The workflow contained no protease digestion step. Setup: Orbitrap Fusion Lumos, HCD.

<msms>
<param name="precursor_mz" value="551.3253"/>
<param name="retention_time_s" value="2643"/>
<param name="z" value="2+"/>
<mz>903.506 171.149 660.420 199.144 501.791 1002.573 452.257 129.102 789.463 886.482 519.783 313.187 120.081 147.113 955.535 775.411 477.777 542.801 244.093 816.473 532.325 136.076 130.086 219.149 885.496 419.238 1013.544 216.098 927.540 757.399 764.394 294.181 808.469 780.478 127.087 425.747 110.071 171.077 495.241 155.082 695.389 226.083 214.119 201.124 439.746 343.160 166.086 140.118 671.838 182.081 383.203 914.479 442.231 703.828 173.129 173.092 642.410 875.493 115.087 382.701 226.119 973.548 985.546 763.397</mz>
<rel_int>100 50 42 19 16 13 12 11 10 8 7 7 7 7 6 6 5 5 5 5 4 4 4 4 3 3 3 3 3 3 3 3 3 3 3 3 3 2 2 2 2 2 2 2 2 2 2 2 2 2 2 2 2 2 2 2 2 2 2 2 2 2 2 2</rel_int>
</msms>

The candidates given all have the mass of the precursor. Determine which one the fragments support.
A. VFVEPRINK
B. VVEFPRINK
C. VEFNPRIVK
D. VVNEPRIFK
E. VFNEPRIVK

Answer D: VVNEPRIFK. b and y ions that find a matching peak: 4 for A, 7 for B, 4 for C, 14 for D and 4 for E.

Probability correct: 99%
Peak annotations: 120.081: imm. F | 129.102: y1-H2O | 130.086: y1-NH3 | 147.113: y1 | 171.149: a2 | 199.144: b2 | 214.119: internal VN | 216.098: internal NE-CO | 226.083: internal NE-H2O | 244.093: internal NE | 294.181: y2 | 313.187: b3 | 343.160: internal VNE | 383.203: internal EPR | 442.231: b4 | 452.257: y7(2+) | 501.791: y8(2+) | 660.420: y5 | 695.389: b6 | 780.478: a7 | 789.463: y6 | 808.469: b7 | 885.496: y7-H2O | 886.482: y7-NH3 | 903.506: y7 | 927.540: a8 | 955.535: b8 | 985.546: y8-NH3 | 1002.573: y8